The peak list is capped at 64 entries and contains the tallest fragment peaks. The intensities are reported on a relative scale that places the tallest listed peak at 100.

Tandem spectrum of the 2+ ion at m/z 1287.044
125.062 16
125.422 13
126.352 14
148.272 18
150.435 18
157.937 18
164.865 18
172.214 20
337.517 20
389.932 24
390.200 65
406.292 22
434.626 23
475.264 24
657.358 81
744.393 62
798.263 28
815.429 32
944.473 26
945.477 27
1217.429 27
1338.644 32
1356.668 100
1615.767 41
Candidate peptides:
- DTSYSDM[+15.9949]AAGSDPESVEASPAVNEK	strong
Explained intensity: 63% | Cleavages seen: 7 of 24 | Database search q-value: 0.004 | Protein: Histone-lysine N-methyltransferase SETD5 (SETD5, Q9C0A6) | Protein's organism: Homo sapiens | Peptide ends: one end was not made by the enzyme
Labelled peaks: 390.200 y(3); 657.358 y(6); 744.393 y(7); 798.263 b(7)-H2O; 815.429 y(8); 944.473 y(9); 945.477 y(9) iso1; 1217.429 b(12); 1356.668 y(13); 1615.767 y(16)

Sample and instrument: Species of origin: Homo sapiens. Conditions of this sample: strain: HEK293T; material: cells, anti-FLAG immunoprecipitate (SETD5 gel band); genotype: Flag-SETD5 and OGT overexpression; treatment: Thiamet-G (OGA inhibitor); extract: anti-FLAG immunoprecipitation, in-gel tryptic digest. Proteins were proteolysed with trypsin. Setup: Orbitrap Fusion Lumos, HCD.